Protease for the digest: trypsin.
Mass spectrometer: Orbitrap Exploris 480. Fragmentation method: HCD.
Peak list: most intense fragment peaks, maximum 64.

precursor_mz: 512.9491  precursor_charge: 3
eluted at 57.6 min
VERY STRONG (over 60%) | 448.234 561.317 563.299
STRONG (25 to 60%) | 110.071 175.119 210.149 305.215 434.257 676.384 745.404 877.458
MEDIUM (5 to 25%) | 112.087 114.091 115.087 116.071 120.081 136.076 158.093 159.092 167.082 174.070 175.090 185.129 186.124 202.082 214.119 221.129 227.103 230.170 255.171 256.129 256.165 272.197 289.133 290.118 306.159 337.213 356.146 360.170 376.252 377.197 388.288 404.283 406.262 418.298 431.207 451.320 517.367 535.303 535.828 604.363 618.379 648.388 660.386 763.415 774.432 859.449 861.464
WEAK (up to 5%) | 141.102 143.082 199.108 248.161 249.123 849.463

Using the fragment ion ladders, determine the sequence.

For precursor m/z 512.9491 and charge 3+: neutral mass 1535.825 Da.

In the y series, reading runs from the C-terminus and begins at water plus a proton (19.018):
y1 175.119: +156.101 = R
y2 306.159: +131.040 = M
y3 377.197: +71.038 = A
y4 448.234: +71.037 = A
y5 561.317: +113.083 = L/I
y6 660.386: +99.069 = V
y7 774.432: +114.046 = N
y8 861.464: +87.032 = S
Going from the last y ion to the whole peptide (MH+): 675.37 = an unresolved gap

b ladder, starting at 1.007 for a proton, read from the N-terminus:
b1 434.257: +433.250 = E with the terminal +304.21
b2 563.299: +129.042 = E
b3 676.384: +113.085 = L/I
b4 763.415: +87.031 = S
b5 877.458: +114.043 = N

Peptide match (tmtpro)-EELSNVLAAMR; calc. mass 1535.830 Da. The steps do not tell L from I, so the letters chosen there are not shown by the ladders.

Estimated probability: 0.99
Fragment matches:
ion	m/z
imm R-NH3	112.087
internal-AA-CO	115.087
internal-AA	143.082
y1-NH3	158.093
y1	175.119
internal-LA	185.129
internal-NV-CO	186.124
internal-SN	202.082
internal-NV	214.119
internal-LAA	256.165
y2-NH3	289.133
tag ion	305.215
y2	306.159
y3-NH3	360.170
y3	377.197
a1	406.262
y4-NH3	431.207
b1	434.257
y4	448.234
a2	535.303
y5	561.317
b2	563.299
a3	648.388
y6	660.386
b3	676.384
b4-H2O	745.404
b4	763.415
y7	774.432
a5	849.463
b5-H2O	859.449
y8	861.464
b5	877.458